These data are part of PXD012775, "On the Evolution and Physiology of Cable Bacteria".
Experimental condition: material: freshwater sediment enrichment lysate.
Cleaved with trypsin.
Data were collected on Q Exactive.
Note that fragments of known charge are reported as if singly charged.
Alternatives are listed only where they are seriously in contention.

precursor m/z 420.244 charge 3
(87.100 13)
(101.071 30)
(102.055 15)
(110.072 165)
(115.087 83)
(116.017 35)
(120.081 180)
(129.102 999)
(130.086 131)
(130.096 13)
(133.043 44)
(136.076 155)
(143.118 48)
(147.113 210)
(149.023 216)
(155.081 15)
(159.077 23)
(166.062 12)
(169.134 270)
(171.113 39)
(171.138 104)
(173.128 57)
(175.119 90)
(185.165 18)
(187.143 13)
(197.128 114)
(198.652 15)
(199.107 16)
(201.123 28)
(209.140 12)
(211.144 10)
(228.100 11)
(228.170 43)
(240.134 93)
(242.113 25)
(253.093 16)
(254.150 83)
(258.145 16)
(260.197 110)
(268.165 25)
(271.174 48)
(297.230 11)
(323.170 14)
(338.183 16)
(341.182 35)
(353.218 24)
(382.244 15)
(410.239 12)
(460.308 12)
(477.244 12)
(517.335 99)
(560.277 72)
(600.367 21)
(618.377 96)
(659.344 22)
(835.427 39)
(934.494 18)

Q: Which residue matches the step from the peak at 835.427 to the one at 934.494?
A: It works out to 99.067, which fits valine (V) (residue mass 99.068).

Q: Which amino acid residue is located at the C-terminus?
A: Lysine (K).

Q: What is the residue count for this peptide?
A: A total of 12 residues.

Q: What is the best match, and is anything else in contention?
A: VKPVGC[Carbamidomethyl]TGTVLK
Confidence: almost certain
Not ruled out: none found

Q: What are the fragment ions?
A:
y1 +K 147.113
y2 +L 260.197
y4 +TV 460.308
y5 +G 517.335
y6 +T 618.377
y8 +GC[Carbamidomethyl] 835.427
y9 +V 934.494
b2 +VK 228.170
y1-18 129.102
y1-17 130.086
y6-18 600.367
b2-17 211.144
a3 297.230
imm(C(cam)) 133.043